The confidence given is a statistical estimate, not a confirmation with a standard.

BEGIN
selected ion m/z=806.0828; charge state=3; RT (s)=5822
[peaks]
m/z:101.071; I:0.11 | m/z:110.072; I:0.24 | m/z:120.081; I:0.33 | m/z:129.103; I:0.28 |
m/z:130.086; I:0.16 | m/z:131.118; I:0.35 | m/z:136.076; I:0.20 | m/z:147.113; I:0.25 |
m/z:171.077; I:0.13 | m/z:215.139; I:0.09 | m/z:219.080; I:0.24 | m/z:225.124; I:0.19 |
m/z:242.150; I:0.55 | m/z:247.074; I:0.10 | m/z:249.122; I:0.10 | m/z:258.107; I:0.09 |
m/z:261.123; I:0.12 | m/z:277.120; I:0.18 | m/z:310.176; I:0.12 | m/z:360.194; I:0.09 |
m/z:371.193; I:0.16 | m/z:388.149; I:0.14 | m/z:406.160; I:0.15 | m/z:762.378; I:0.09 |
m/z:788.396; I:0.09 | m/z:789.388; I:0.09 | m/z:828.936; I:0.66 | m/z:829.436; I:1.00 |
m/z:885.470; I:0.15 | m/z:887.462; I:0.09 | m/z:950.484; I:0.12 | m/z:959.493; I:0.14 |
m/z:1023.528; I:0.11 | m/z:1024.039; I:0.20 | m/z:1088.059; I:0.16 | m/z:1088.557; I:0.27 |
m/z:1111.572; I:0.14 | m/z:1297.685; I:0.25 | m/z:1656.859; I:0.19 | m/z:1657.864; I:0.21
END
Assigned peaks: 147.113 = y1 +K, 310.176 = y2 +Y, 1111.572 = y9, 1297.685 = y11 +SV, 1656.859 = y14 +PYV, 828.936 = y14²⁺, 885.470 = y15²⁺ +L, 1023.528 = y17²⁺ +FE, 1088.059 = y18²⁺ +E, 242.150 = b2 +LQ, 371.193 = b3 +E, 129.103 = y1-H2O, 130.086 = y1-NH3, 225.124 = b2-NH3, 249.122 = internal EF-CO, 258.107 = internal QE, 261.123 = internal PY, 277.120 = internal EF, 360.194 = internal PYV, 388.149 = internal EFE-H2O, 406.160 = internal EFE, 101.071 = Q immonium, 120.081 = F immonium, 136.076 = Y immonium, 829.436 = y14²⁺+i, 1024.039 = y17²⁺+i, 1088.557 = y18²⁺+i, 1657.864 = y14+i
Rank 1: LQEFELPYVSVTSLRSQEYK 0.90
Molecular formula: C110H170N26O35
Source protein: Sorting nexin-17 (Snx17, Q8BVL3)
Neutral mass: 2415.227 Da
Stretches of unproven order: L1-Q2, F4-E5, P7-V9, S10-V11, T12-E18

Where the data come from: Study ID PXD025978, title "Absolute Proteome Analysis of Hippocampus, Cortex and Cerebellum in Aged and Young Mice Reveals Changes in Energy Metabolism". The sample is from Mus musculus. Proteins were cut into peptides with trypsin. How were the spectra acquired? On Q Exactive HF, using HCD.